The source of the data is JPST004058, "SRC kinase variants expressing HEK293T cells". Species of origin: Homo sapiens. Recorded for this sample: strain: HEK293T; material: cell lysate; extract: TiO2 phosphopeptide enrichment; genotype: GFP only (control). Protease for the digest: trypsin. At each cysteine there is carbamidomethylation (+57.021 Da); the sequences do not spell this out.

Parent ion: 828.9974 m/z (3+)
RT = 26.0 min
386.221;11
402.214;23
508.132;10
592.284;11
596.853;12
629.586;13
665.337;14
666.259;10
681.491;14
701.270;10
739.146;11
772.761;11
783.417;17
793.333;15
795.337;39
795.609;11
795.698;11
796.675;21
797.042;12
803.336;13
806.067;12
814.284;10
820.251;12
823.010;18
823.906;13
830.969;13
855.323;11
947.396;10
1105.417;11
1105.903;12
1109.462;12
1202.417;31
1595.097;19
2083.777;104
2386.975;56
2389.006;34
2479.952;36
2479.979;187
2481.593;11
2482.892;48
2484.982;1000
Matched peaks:
mz,ion
2083.777,y17+
402.214,b3+ +SWK
666.259,b10++
823.010,parent-H2O+++
2484.982,parent+
Best match: SWKPCLS[Phospho]PKS[Phospho]DCENSETATK (15%); else SWKPCLS[Phospho]PKSDCENS[Phospho]ETATK (15%); else SWKPCLSPKS[Phospho]DCENS[Phospho]ETATK (5%); else SWKPCLS[Phospho]PKSDCENSETAT[Phospho]K (5%); else another sequence or form (60%)
Positional isomers that this scan does not fully resolve.